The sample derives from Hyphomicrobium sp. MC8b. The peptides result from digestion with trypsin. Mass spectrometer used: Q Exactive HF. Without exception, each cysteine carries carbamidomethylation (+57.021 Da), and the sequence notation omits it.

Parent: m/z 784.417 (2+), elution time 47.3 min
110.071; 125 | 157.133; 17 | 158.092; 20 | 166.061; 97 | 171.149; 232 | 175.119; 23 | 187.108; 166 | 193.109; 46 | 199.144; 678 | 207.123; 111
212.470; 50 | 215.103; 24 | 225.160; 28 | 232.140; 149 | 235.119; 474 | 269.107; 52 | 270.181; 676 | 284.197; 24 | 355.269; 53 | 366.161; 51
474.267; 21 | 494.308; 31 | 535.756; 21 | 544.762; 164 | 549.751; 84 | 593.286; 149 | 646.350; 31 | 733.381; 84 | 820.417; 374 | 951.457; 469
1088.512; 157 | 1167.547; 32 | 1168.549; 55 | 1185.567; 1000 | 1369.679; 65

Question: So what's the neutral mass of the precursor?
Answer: A neutral mass of 1566.819 Da follows from (m/z − 1.00728) × 2.

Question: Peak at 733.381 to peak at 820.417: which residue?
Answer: A residue mass of 87.032, that of serine (S), matches the observed gap of 87.036.

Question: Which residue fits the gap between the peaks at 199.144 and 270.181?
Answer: With a residue mass of 71.037, alanine (A) matches the gap of 71.037.

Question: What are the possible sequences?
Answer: VVALPHMSSATIEGR
Confidence: 99%
Alternatives: none

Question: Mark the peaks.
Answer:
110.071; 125 [H immonium] | 157.133; 17 [unassigned] | 158.092; 20 [y1-NH3] | 166.061; 97 [unassigned] | 171.149; 232 [a2] | 175.119; 23 [y1] | 187.108; 166 [unassigned] | 193.109; 46 [unassigned] | 199.144; 678 [b2] | 207.123; 111 [int(PH-CO)]
212.470; 50 [unassigned] | 215.103; 24 [unassigned] | 225.160; 28 [unassigned] | 232.140; 149 [y2] | 235.119; 474 [int(PH)] | 269.107; 52 [int(HM)] | 270.181; 676 [b3] | 284.197; 24 [int(VAL)] | 355.269; 53 [unassigned] | 366.161; 51 [int(PHM)]
474.267; 21 [y4] | 494.308; 31 [unassigned] | 535.756; 21 [y10-H2O^2] | 544.762; 164 [y10^2] | 549.751; 84 [unassigned] | 593.286; 149 [y11^2] | 646.350; 31 [y6] | 733.381; 84 [y7] | 820.417; 374 [y8] | 951.457; 469 [y9]
1088.512; 157 [y10] | 1167.547; 32 [y11-H2O] | 1168.549; 55 [y11-NH3] | 1185.567; 1000 [y11] | 1369.679; 65 [y13]

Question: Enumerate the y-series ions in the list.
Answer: y1, y2, y4, y6, y7, y8, y9, y10, y11 and y13.

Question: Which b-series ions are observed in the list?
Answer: b2 and b3.

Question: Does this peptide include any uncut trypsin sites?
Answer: None were missed.